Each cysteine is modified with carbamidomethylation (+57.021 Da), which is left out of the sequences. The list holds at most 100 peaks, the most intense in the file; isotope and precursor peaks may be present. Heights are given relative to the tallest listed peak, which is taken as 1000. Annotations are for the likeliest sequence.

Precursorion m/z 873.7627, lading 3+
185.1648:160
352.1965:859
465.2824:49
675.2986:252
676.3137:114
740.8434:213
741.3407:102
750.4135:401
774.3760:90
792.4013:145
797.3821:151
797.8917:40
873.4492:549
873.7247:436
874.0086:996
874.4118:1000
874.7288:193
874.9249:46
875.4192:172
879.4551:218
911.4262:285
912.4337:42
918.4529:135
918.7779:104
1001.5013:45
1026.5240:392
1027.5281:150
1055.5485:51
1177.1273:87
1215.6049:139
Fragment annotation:
352.1965 y3 +PVH
465.2824 y4 +L
750.4135 y7 +GVE
879.4551 y8 +E
1026.5240 y9 +F
740.8434 b12++
797.3821 b13++ +L
741.3407 b12++ isotope
1027.5281 y9 isotope
Interpretation: AIQCHNKQELEELFEGVELPVH
Est. probability: 90%
Modifications: only the fixed ones | Calculated mass: 2618.2799 Da | Matched intensity: 33% | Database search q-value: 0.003 | From protein: Transcriptional dual regulator / CysB-O-acetyl-L-serine (cysB, Q88KG3) | Protein positions: 303-324 | Organism: Pseudomonas putida | Precursor neutral mass: 2618.266 Da

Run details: The sample comes from Pseudomonas putida KT2440. Experimental condition: strain: PaW85 (KT2440 isogenic); material: whole cells; genotype: truA deletion; medium: M9 glucose + casamino acids; time: mid-log phase. Enzyme used for proteolysis: trypsin. Instrument of acquisition: LTQ Orbitrap XL.